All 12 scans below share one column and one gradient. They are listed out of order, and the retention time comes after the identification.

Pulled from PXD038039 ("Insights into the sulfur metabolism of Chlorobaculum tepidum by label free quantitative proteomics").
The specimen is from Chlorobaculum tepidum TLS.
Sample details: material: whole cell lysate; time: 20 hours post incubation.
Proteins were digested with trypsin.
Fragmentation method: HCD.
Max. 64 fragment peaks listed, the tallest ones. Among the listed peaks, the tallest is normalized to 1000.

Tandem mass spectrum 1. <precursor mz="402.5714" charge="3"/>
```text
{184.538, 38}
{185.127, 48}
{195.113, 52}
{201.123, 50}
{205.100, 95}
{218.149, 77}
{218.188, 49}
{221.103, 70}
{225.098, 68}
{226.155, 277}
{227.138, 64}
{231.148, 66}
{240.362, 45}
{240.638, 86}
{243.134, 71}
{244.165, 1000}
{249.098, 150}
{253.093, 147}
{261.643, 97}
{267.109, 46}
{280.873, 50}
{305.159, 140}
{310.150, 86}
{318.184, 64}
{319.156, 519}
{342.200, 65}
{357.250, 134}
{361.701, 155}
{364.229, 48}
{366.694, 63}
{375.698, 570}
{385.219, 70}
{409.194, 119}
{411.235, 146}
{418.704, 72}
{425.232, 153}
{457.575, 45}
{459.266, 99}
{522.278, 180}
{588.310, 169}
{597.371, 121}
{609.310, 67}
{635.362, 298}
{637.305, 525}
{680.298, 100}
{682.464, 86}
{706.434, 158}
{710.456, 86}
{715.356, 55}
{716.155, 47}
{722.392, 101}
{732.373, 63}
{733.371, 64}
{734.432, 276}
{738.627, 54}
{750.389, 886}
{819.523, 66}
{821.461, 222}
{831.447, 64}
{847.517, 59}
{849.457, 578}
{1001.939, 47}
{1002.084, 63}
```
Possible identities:
* DHRVELVLPK, 99%
Peak labels: 205.100 = b3²⁺, 225.098 = a2, 226.155 = y2-H2O, 227.138 = y2-NH3, 243.134 = EL internal, 244.165 = y2, 253.093 = b2, 310.150 = b5-H2O²⁺, 319.156 = b5²⁺, 342.200 = VEL internal, 357.250 = y3, 364.229 = y9³⁺, 366.694 = b6-H2O²⁺, 375.698 = b6²⁺, 385.219 = RVE internal, 409.194 = b3, 425.232 = b7²⁺, 522.278 = HRVE internal, 609.310 = a5, 637.305 = b5, 722.392 = a6, 732.373 = b6-H2O, 750.389 = b6, 821.461 = a7, 831.447 = b7-H2O, 849.457 = b7
RT: 95.0 min

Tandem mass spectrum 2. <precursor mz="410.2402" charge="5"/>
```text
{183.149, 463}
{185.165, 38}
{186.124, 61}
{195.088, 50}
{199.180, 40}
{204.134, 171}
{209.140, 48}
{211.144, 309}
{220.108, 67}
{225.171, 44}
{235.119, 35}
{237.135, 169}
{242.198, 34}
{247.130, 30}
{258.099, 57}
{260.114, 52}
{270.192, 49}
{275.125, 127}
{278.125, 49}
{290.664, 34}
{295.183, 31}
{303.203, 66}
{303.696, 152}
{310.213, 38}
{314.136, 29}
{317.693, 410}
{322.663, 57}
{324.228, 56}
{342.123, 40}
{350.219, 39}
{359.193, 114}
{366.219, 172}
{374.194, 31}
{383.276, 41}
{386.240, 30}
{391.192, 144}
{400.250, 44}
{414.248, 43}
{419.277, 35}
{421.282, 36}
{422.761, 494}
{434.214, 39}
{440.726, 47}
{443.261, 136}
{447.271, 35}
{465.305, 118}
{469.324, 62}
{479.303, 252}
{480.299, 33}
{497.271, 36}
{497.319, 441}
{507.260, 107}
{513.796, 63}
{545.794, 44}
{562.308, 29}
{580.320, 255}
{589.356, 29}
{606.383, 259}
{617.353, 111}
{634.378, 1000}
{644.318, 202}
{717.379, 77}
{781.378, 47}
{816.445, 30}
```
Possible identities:
* RILNHPLIPLVHHGM(ox)VGK, 99%
Peak labels: 183.149 = PL-CO internal, 186.124 = y2-H2O, 195.088 = HG internal, 204.134 = y2, 209.140 = VH-CO internal, 211.144 = PL internal, 235.119 = HP internal, 237.135 = VH internal, 242.198 = a2, 247.130 = HH-CO internal, 270.192 = b2, 275.125 = HH internal, 290.664 = y6-CH4SO²⁺, 303.203 = y3, 310.213 = PLV internal, 317.693 = b5²⁺, 322.663 = y6²⁺, 324.228 = PLI internal, 342.123 = HGM(ox) internal, 350.219 = LVH internal, 359.193 = y7-CH4SO²⁺, 366.219 = b6²⁺, 374.194 = VHH internal, 383.276 = b3, 386.240 = y4-CH4SO, 391.192 = y7²⁺, 414.248 = b7-NH3²⁺, 421.282 = PLIP internal, 422.761 = b7²⁺, 440.726 = y8²⁺, 443.261 = y5-CH4SO, 447.271 = PLVH internal, 469.324 = a4, 479.303 = b8²⁺, 497.271 = y9²⁺, 497.319 = b4, 507.260 = y5, 513.796 = y10-CH4SO²⁺, 545.794 = y10²⁺, 580.320 = y6-CH4SO, 606.383 = a5, 617.353 = b5-NH3, 634.378 = b5, 644.318 = y6, 717.379 = y7-CH4SO, 781.378 = y7, 816.445 = y8-CH4SO
RT: 162.4 min

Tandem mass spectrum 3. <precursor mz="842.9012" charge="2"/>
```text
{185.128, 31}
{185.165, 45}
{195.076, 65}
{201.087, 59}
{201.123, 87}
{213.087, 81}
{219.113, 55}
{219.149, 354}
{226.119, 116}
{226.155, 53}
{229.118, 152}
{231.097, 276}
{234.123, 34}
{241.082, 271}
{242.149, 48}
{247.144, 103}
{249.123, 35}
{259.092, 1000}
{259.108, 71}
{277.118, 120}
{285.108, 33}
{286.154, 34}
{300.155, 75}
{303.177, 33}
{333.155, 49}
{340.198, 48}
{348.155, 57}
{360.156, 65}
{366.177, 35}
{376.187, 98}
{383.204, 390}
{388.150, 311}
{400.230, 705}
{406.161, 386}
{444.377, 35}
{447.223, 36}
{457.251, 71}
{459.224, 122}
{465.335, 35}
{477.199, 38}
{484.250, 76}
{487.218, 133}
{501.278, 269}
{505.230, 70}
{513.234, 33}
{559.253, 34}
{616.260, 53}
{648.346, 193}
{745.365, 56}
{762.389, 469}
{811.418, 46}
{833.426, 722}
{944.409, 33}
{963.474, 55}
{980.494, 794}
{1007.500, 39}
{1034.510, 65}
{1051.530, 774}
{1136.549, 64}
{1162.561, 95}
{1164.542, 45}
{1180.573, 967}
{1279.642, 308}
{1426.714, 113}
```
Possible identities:
* EEFVEAFANFTPQR, 99%
Peak labels: 201.087 = EA internal, 201.123 = VE-CO internal, 219.113 = AF internal, 219.149 = FV-CO internal, 226.119 = PQ internal, 229.118 = VE internal, 231.097 = a2, 241.082 = b2-H2O, 247.144 = FV internal, 249.123 = FT internal, 259.092 = b2, 259.108 = EF-H2O internal, 277.118 = EF internal, 286.154 = y2-NH3, 300.155 = VEA internal, 303.177 = y2, 333.155 = FAN internal, 348.155 = EAF internal, 376.187 = EFV internal, 383.204 = y3-NH3, 388.150 = b3-H2O, 400.230 = y3, 406.161 = b3, 447.223 = FVEA internal, 484.250 = y4-NH3, 487.218 = b4-H2O, 501.278 = y4, 505.230 = b4, 616.260 = b5-H2O, 648.346 = y5, 745.365 = y6-NH3, 762.389 = y6, 833.426 = y7, 963.474 = y8-NH3, 980.494 = y8, 1034.510 = y9-NH3, 1051.530 = y9, 1162.561 = y10-H2O, 1180.573 = y10, 1279.642 = y11, 1426.714 = y12
RT: 142.1 min

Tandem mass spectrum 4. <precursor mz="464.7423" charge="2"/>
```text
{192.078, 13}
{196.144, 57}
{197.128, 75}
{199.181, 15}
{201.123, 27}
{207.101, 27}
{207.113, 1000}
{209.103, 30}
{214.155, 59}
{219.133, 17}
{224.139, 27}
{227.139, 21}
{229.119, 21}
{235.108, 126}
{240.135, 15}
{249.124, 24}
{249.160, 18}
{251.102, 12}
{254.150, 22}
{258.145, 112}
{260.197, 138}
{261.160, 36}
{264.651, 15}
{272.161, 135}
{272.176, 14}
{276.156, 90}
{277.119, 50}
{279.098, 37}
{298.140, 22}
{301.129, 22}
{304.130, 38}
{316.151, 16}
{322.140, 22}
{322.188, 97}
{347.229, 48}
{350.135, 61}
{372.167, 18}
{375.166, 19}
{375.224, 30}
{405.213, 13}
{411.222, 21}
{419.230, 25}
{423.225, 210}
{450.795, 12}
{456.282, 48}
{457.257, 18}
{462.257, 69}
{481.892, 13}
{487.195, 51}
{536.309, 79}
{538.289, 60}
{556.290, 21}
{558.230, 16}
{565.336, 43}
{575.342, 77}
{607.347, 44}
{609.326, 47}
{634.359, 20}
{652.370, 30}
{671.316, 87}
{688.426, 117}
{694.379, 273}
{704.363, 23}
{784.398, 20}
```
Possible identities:
* SFSAIFEK, 99%
Peak labels: 207.113 = a2, 235.108 = b2, 249.124 = FE-CO internal, 254.150 = SAI-H2O internal, 258.145 = y2-H2O, 261.160 = IF internal, 272.161 = SAI internal, 276.156 = y2, 277.119 = FE internal, 304.130 = b3-H2O, 322.140 = b3, 375.166 = b4-H2O, 405.213 = y3-H2O, 419.230 = FSAI internal, 423.225 = y3, 536.309 = y4, 607.347 = y5, 694.379 = y6
Likely co-fragmented peptide: QILLDSIK (2+), giving 260.197 = y2, 347.229 = y3, 462.257 = y4, 575.342 = y5, 688.426 = y6
RT: 105.1 min

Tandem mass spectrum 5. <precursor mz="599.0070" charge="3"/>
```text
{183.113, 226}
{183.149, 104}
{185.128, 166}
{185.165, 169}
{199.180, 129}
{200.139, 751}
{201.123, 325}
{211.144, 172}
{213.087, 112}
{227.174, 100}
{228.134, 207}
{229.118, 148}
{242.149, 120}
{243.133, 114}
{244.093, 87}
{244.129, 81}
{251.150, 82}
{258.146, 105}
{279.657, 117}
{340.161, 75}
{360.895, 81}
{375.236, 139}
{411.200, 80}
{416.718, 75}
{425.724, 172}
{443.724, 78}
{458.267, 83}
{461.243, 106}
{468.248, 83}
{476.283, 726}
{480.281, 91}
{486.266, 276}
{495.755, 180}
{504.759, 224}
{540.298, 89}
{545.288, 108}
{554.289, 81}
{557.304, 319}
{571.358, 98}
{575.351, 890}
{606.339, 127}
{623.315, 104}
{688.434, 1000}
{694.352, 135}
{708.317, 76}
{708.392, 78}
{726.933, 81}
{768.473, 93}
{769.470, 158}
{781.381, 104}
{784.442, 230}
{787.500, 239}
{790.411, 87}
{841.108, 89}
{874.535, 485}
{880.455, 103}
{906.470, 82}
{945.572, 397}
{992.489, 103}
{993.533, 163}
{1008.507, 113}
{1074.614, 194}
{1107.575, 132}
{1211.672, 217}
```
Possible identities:
* NLDKLHEASVLVTSLR, 99%
Peak labels: 183.113 = VT-H2O internal, 200.139 = a2, 201.123 = VT internal, 228.134 = b2, 229.118 = LD internal, 244.129 = DK internal, 251.150 = LH internal, 258.146 = ASV internal, 375.236 = y3, 416.718 = b7-H2O²⁺, 425.724 = b7²⁺, 458.267 = y4-H2O, 461.243 = b8²⁺, 476.283 = y4, 495.755 = b9-H2O²⁺, 504.759 = b9²⁺, 545.288 = b10-H2O²⁺, 554.289 = b10²⁺, 575.351 = y5, 606.339 = y11²⁺, 688.434 = y6, 726.933 = y13²⁺, 784.442 = y14²⁺, 787.500 = y7, 874.535 = y8, 945.572 = y9, 1008.507 = b9, 1074.614 = y10, 1107.575 = b10, 1211.672 = y11
RT: 137.9 min

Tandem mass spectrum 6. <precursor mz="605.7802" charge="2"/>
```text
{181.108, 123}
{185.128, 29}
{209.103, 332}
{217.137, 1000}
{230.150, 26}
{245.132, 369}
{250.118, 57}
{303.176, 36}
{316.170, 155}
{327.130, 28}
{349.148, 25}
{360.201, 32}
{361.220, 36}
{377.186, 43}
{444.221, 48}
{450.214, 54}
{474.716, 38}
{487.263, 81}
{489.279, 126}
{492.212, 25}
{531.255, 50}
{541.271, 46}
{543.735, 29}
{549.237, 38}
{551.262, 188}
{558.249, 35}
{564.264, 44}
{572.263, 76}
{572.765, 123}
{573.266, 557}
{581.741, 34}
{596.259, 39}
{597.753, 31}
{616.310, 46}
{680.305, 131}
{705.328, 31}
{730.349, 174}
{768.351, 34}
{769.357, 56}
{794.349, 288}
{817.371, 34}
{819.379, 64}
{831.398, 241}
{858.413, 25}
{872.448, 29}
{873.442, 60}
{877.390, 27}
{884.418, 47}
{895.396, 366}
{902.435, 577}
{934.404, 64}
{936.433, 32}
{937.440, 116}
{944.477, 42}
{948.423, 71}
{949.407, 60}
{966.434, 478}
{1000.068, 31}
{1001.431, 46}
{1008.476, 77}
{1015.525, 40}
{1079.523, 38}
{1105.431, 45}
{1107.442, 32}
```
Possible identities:
* MLATNETM(ox)QR, 99%
Peak labels: 185.128 = LA internal, 217.137 = a2, 245.132 = b2, 303.176 = y2, 316.170 = b3, 450.214 = y3, 474.716 = y8-H2O²⁺, 487.263 = y4-CH4SO, 531.255 = b5, 551.262 = y4, 616.310 = y5-CH4SO, 680.305 = y5, 730.349 = y6-CH4SO, 794.349 = y6, 831.398 = y7-CH4SO, 877.390 = y7-H2O, 895.396 = y7, 902.435 = y8-CH4SO, 948.423 = y8-H2O, 949.407 = y8-NH3, 966.434 = y8, 1015.525 = y9-CH4SO, 1079.523 = y9
RT: 44.7 min

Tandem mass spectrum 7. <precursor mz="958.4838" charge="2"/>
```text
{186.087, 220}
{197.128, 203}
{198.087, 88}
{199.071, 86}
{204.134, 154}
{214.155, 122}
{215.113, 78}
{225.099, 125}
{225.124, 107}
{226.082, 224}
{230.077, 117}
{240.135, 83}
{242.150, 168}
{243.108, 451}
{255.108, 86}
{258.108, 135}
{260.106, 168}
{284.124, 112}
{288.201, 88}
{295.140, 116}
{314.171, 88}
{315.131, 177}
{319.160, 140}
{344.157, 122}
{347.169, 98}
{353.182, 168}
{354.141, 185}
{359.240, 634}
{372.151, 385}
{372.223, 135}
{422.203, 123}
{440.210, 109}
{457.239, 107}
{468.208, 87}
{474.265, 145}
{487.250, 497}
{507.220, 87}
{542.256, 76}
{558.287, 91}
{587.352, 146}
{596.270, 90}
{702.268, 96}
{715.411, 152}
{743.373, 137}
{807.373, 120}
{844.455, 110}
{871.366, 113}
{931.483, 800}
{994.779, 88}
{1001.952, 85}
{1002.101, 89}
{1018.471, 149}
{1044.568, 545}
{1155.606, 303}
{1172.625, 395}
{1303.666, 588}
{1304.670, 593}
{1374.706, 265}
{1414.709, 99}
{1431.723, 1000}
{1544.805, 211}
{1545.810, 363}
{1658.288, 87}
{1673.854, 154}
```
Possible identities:
* NGAELGAMQISEQIDALR, 99%
Peak labels: 214.155 = QI-CO internal, 215.113 = a3, 225.099 = b3-H2O, 226.082 = b3-NH3, 242.150 = QI internal, 243.108 = b3, 258.108 = EQ internal, 260.106 = MQ internal, 288.201 = y2, 314.171 = AEL internal, 344.157 = a4, 354.141 = b4-H2O, 359.240 = y3, 372.151 = b4, 457.239 = y4-NH3, 468.208 = b5-NH3, 474.265 = y4, 542.256 = b6, 587.352 = y5, 596.270 = b7-NH3, 715.411 = y6, 844.455 = y7, 931.483 = y8, 1044.568 = y9, 1155.606 = y10-NH3, 1172.625 = y10, 1303.666 = y11, 1304.670 = y11 isotope, 1374.706 = y12, 1414.709 = y13-NH3, 1431.723 = y13, 1544.805 = y14, 1545.810 = y14 isotope, 1673.854 = y15
Likely co-fragmented peptide: NAELQLSWTTITAPADGK (2+), giving 186.087 = b2, 204.134 = y2, 315.131 = b3, 319.160 = y3, 487.250 = y5, 558.287 = y6
RT: 141.5 min

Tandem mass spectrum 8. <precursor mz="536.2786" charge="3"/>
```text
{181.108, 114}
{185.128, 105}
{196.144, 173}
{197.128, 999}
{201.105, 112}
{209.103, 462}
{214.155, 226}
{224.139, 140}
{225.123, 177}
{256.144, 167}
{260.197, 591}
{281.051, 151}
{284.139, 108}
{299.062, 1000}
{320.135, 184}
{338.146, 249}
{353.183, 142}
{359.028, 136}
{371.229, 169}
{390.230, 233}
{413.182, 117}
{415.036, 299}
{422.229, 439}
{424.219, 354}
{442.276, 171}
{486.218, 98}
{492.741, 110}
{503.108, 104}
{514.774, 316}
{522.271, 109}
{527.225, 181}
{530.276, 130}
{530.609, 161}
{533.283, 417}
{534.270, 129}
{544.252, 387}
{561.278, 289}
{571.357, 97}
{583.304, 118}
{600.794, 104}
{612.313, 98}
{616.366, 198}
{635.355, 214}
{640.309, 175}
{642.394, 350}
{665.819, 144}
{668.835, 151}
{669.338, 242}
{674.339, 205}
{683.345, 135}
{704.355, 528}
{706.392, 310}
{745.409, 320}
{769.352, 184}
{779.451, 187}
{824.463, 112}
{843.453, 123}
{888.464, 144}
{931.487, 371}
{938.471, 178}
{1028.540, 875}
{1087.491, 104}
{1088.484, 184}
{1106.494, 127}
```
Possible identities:
* QLEAHPWENIEIK, 99%
Peak labels: 214.155 = a2, 224.139 = b2-H2O, 225.123 = b2-NH3, 260.197 = y2, 320.135 = EAH-H2O internal, 338.146 = EAH internal, 353.183 = b3-H2O, 371.229 = y3-H2O, 413.182 = PWE internal, 424.219 = b4-H2O, 486.218 = ENIE internal, 514.774 = y8²⁺, 527.225 = PWEN internal, 530.276 = precursor-H2O³⁺, 530.609 = precursor-H2O³⁺ isotope, 544.252 = b9-H2O²⁺, 561.278 = b5-H2O, 583.304 = y9²⁺, 600.794 = b10-H2O²⁺, 616.366 = y5, 640.309 = PWENI internal, 674.339 = y11-H2O²⁺, 683.345 = y11²⁺, 745.409 = y6, 769.352 = PWENIE internal, 931.487 = y7, 1028.540 = y8, 1087.491 = b9-H2O, 1088.484 = b9-NH3
RT: 113.2 min

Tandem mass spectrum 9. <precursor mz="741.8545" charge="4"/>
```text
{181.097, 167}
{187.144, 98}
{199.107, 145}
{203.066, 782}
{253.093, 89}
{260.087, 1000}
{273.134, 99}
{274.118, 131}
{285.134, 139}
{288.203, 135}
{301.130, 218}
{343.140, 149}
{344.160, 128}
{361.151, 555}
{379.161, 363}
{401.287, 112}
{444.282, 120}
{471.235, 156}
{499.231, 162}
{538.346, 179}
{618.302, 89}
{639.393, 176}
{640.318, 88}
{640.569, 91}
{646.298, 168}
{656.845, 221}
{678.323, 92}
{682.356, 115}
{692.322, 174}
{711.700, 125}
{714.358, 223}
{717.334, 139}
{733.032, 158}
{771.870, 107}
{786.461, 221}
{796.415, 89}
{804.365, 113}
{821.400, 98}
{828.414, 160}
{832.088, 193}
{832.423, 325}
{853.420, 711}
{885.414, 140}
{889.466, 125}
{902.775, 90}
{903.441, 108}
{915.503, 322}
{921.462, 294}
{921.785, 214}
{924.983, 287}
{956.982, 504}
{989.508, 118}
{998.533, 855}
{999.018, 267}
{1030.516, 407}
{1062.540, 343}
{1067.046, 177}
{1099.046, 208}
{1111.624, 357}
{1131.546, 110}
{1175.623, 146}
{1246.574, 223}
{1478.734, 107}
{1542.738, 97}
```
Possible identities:
* SDGFPTYHFASVIDDHLM(ox)EFTHIIR, 99%
Peak labels: 181.097 = PT-H2O internal, 199.107 = PT internal, 203.066 = b2, 253.093 = DH internal, 260.087 = b3, 273.134 = YH-CO internal, 285.134 = HF internal, 288.203 = y2, 301.130 = YH internal, 401.287 = y3, 499.231 = PTYH internal, 538.346 = y4, 639.393 = y5, 646.298 = PTYHF internal, 656.845 = y10²⁺, 682.356 = y11-CH4SO²⁺, 714.358 = y11²⁺, 717.334 = PTYHFA internal, 733.032 = y18³⁺, 771.870 = y12²⁺, 786.461 = y6, 796.415 = y13-CH4SO²⁺, 828.414 = y13²⁺, 853.420 = y21³⁺, 889.466 = y15-CH4SO²⁺, 915.503 = y7, 921.462 = y15²⁺, 924.983 = y16-CH4SO²⁺, 956.982 = y16²⁺, 1030.516 = y17²⁺, 1062.540 = y8, 1067.046 = y18-CH4SO²⁺, 1099.046 = y18²⁺, 1111.624 = y9-CH4SO, 1175.623 = y9, 1478.734 = y12-CH4SO, 1542.738 = y12
RT: 182.1 min

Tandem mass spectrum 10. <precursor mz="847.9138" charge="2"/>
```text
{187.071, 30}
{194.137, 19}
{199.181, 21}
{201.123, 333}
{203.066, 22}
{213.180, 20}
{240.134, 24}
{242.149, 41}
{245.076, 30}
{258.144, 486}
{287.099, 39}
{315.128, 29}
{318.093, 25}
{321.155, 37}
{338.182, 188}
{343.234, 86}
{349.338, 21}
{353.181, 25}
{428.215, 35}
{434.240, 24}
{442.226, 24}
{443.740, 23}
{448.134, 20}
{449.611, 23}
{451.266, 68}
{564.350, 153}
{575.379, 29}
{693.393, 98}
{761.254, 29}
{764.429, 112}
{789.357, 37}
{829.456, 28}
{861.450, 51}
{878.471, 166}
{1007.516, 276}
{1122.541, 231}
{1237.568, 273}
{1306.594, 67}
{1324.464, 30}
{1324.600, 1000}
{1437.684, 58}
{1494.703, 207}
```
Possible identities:
* SLGISDDENAELIYR, 99%
Peak labels: 201.123 = b2, 203.066 = SD internal, 240.134 = b3-H2O, 245.076 = DE internal, 258.144 = b3, 315.128 = ENA internal, 318.093 = SDD internal, 321.155 = y2-NH3, 338.182 = y2, 428.215 = NAEL internal, 434.240 = y3-NH3, 451.266 = y3, 564.350 = y4, 693.393 = y5, 764.429 = y6, 861.450 = y7-NH3, 878.471 = y7, 1007.516 = y8, 1122.541 = y9, 1237.568 = y10, 1306.594 = y11-H2O, 1324.600 = y11, 1437.684 = y12, 1494.703 = y13
RT: 114.3 min

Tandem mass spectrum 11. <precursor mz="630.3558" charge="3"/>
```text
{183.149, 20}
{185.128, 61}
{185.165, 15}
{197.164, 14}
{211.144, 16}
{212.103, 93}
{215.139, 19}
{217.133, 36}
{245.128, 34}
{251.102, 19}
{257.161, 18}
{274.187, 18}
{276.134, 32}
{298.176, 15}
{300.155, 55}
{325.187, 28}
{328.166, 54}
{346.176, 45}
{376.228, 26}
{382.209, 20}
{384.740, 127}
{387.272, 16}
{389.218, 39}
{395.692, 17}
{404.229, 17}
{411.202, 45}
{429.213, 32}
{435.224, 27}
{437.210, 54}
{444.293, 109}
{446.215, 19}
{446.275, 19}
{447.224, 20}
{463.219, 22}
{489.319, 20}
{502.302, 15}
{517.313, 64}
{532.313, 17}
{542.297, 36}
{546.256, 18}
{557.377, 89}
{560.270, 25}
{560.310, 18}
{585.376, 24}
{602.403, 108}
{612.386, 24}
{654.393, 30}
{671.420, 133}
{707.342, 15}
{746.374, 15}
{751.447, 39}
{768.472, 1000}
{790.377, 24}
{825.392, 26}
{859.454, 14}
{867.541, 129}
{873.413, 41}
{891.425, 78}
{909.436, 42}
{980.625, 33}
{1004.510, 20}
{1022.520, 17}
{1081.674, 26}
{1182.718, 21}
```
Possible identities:
* IADYPFTTLVPNLGIVR, 99%
Peak labels: 185.128 = b2, 212.103 = PN internal, 215.139 = TL internal, 217.133 = PF-CO internal, 245.128 = PF internal, 257.161 = y2-NH3, 274.187 = y2, 300.155 = b3, 325.187 = PNL internal, 328.166 = PFT-H2O internal, 346.176 = PFT internal, 376.228 = y7-NH3²⁺, 382.209 = PNLG internal, 384.740 = y7²⁺, 387.272 = y3, 435.224 = a4, 444.293 = y4, 447.224 = PFTT internal, 463.219 = b4, 557.377 = y5, 560.270 = b5, 560.310 = PFTTL internal, 654.393 = y6-NH3, 671.420 = y6, 707.342 = b6, 751.447 = y7-NH3, 768.472 = y7, 790.377 = b7-H2O, 867.541 = y8, 891.425 = b8-H2O, 909.436 = b8, 980.625 = y9, 1004.510 = b9-H2O, 1022.520 = b9, 1081.674 = y10, 1182.718 = y11
RT: 177.3 min

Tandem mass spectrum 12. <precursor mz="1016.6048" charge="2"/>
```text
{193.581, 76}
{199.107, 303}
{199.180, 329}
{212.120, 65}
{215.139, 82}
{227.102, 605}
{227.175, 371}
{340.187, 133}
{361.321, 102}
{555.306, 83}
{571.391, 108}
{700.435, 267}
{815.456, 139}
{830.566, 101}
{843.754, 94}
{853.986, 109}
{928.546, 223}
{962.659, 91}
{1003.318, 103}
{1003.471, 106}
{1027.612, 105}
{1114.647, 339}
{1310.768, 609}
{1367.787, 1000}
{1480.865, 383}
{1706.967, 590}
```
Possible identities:
* IIVPEIGPVSVIDELAVLR, 99%
Peak labels: 199.107 = PE-CO internal, 199.180 = a2, 227.102 = PE internal, 227.175 = b2, 340.187 = PEI internal, 571.391 = y5, 700.435 = y6, 815.456 = y7, 853.986 = y16²⁺, 928.546 = y8, 1027.612 = y9, 1114.647 = y10, 1310.768 = y12, 1367.787 = y13, 1480.865 = y14, 1706.967 = y16
RT: 191.5 min